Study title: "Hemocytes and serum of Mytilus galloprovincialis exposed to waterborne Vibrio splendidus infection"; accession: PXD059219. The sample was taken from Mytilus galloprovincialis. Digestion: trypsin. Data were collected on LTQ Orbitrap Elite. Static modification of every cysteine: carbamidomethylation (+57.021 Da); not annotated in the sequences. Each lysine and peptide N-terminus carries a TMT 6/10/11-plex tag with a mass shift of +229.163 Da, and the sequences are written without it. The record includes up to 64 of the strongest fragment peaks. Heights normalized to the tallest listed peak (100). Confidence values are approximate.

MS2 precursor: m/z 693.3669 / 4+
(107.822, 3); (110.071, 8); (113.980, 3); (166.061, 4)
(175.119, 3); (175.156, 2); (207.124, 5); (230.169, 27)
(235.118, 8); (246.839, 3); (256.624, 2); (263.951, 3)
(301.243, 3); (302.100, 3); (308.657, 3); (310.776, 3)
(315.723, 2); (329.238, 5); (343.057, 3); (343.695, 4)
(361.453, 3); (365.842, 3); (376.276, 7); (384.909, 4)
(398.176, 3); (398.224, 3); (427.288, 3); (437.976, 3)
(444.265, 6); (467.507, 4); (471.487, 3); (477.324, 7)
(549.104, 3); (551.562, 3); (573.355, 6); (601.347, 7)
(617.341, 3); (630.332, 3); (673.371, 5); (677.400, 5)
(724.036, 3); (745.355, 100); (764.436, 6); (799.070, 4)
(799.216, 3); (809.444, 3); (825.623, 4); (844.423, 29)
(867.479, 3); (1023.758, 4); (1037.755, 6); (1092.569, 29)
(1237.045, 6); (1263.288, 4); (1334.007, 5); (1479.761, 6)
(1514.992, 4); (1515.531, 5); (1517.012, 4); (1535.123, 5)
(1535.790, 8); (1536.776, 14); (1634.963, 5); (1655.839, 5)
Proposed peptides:
1. VDGEDVPHGEGKPGSSSAETK (confident, 99%)
Mods: only the fixed ones
Formula: C109[13C]12H195N28[15N]3O42
Precursor error: -0.2 ppm
Share of listed intensity explained: 60%
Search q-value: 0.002
From protein: Laminin, alpha 3/5 (MGAL_10B077704, A0A8B6G9Q8)
Position in protein: 3576-3596
Measured neutral mass: 2769.438 Da
Marked peaks: 110.07 is immonium H | 207.12 is PH-CO internal | 230.17 is intact tag | 235.12 is PH internal | 301.24 is a1 | 302.10 is DGE internal | 329.24 is b1 | 376.28 is y1 | 444.27 is b2 | 477.32 is y2 | 601.35 is GEGK internal | 630.33 is b4 | 677.40 is y4 | 745.36 is b5 | 764.44 is y5 | 799.07 is b20³⁺ | 809.44 is y12-H2O²⁺ | 844.42 is b6 | 1092.57 is y9